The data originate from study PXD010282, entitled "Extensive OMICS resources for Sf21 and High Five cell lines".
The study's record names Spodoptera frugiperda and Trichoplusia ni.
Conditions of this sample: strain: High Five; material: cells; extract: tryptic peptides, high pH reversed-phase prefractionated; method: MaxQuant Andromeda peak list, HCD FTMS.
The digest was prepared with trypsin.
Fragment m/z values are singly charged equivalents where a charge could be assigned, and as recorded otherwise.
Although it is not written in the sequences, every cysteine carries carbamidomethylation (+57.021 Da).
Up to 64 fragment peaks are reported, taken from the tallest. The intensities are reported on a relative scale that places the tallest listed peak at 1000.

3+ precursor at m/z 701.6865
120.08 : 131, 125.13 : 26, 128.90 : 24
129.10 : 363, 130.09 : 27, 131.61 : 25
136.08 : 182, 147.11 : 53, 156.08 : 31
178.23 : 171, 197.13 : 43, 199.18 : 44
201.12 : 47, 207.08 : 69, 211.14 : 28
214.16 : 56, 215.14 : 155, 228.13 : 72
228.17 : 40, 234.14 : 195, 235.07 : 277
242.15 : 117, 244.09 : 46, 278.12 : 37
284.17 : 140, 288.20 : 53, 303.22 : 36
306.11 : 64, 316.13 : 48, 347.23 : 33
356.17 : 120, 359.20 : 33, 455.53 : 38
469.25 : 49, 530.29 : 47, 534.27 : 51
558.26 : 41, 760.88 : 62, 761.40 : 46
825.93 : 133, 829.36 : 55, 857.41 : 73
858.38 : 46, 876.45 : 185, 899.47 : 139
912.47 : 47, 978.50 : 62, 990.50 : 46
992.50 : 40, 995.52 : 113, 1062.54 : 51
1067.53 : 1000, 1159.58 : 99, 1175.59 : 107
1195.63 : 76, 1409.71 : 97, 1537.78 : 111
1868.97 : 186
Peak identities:
y1+ +K 147.11
y2+ +H 284.17
y9+ 1067.53
y9++ 534.27
y10+ +K 1195.63
y13+ +QDV 1537.78
y14++ +L 825.93
y15++ +F 899.47
y16+ +A 1868.97
y17++ +S 978.50
b2+ +M(+15.99)S 235.07
b3+ +A 306.11
y1-H2O+ 129.10
y1-NH3+ 130.09
y13-NH3++ 760.88
a2+ 207.08
a3+ 278.12
internal-LS 201.12
internal-PL 211.14
internal-LQ-CO 214.16
internal-VK 228.17
internal-LQ 242.15
internal-QD 244.09
F immonium 120.08
Proposed sequence: M(+15.99)SAFLQDVKPLSDEELHK
Estimated confidence: 0.99
PTMs: oxidation on M1
Formula: C92H147N23O31S
Calculated mass: 2102.0354 Da
Explained intensity: 57%
Cleavages seen: 9 of 17
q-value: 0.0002
Protein: Serrate RNA effector molecule homolog (LOC113496972, A0A7E5VVN6)
Measured neutral mass: 2102.038 Da
Residues the ladder does not order: Q6-V8, P10-L16